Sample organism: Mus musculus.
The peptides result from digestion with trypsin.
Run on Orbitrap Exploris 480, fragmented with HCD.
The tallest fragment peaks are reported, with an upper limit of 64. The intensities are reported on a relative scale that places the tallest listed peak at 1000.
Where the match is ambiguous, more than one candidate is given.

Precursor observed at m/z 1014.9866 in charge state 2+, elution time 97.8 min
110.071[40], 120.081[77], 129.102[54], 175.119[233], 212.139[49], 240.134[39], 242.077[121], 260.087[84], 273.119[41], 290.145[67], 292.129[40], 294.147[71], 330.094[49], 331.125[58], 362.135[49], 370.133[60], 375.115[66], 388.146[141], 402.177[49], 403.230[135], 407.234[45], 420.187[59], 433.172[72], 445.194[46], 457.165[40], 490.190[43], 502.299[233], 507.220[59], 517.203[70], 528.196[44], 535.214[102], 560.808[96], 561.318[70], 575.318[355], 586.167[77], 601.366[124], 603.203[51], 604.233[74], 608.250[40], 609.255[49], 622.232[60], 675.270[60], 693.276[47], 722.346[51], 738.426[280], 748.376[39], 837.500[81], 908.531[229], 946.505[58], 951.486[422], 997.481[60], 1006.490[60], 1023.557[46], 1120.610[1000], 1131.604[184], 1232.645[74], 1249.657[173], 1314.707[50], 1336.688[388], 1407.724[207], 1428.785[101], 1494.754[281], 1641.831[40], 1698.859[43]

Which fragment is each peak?
1120.610 → y10
1336.688 → y12
1494.754 → y14
738.426 → y6
502.299 → y4
175.119 → y1
908.531 → y8
1407.724 → y13
1249.657 → y11
388.146 → b5
403.230 → y3
601.366 → y5
242.077 → b3-H2O
535.214 → b6
560.808 → y10++
260.087 → b3
837.500 → y7
120.081 → immonium F
604.233 → b7-H2O
517.203 → b6-H2O
290.145 → y2
675.270 → b8-H2O
370.133 → b5-H2O
507.220 → a6
331.125 → b4
1023.557 → y9
1698.859 → y16
273.119 → y2-NH3
110.071 → immonium H
1641.831 → y15
292.129 → internal-GFS

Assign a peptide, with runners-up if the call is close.
DSGAGFSASEPDAVHVVLDR
Estimated probability: 99%
Competing matches: -